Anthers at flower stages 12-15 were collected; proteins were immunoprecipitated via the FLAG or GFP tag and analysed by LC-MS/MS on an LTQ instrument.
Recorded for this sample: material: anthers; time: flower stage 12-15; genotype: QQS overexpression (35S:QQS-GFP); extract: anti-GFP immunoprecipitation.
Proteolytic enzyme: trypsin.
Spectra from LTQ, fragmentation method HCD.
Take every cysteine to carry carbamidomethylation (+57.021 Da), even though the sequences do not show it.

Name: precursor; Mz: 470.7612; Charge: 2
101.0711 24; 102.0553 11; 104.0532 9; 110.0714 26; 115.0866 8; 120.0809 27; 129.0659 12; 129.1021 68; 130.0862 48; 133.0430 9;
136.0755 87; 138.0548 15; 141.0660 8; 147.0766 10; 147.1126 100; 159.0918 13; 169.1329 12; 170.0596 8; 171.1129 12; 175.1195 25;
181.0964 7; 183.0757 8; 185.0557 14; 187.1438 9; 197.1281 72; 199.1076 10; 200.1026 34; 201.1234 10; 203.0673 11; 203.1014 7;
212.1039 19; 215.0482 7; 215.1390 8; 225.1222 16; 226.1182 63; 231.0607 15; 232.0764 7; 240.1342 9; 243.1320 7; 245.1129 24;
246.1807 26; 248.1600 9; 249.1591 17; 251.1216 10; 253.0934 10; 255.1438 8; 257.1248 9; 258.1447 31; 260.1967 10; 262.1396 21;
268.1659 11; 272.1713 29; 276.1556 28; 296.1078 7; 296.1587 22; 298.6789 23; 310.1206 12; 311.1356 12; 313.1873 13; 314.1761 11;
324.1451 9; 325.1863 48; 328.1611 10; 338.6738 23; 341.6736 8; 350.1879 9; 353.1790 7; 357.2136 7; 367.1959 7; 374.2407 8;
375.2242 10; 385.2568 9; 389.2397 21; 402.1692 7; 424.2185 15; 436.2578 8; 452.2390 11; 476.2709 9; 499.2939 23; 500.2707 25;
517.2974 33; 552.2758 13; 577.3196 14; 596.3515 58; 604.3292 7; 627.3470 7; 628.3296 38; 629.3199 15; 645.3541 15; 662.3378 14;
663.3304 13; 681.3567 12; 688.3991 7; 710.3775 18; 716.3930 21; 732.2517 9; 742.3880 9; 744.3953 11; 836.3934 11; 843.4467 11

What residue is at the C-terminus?
Lysine, written K.

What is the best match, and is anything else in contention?
1) LEATHLEK	fairly confident

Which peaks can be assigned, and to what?
y1 = 147.1126, y1-18 = 129.1021, y1-17 = 130.0862, y2-18 = 258.1447, y2 = 276.1556, imm. H = 110.0714, b3-18 = 296.1587, y3 = 389.2397, b2-18 = 225.1222, b5 = 552.2758, y6-17 = 681.3567, imm. E = 102.0553, b3 = 314.1761, a2 = 215.1390, y4-17(2+) = 255.1438, y5 = 627.3470, b2 = 243.1320

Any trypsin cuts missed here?
No site was missed.

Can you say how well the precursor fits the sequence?
The m/z calculates to 470.7585, so the error is +5.6 ppm.